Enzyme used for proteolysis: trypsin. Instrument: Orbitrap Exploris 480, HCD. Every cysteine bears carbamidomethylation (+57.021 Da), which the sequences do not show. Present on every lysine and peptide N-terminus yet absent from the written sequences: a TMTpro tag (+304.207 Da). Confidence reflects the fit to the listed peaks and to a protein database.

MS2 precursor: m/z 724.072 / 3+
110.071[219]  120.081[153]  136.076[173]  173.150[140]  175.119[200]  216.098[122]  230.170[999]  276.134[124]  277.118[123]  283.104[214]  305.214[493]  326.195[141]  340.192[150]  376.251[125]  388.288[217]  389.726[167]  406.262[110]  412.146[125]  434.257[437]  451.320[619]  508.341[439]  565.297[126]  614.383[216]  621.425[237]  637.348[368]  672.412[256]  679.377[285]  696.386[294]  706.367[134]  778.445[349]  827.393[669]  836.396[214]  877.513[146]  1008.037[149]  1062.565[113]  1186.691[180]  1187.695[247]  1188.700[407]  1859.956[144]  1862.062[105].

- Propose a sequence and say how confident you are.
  {"EMFDPAEKYK": "99%"}

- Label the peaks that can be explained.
  120.081: imm. F | 136.076: imm. Y | 305.214: tag ion | 406.262: a1 | 434.257: b1 | 451.320: y1 | 565.297: b2 | 614.383: y2 | 672.412: y6^2 | 827.393: b4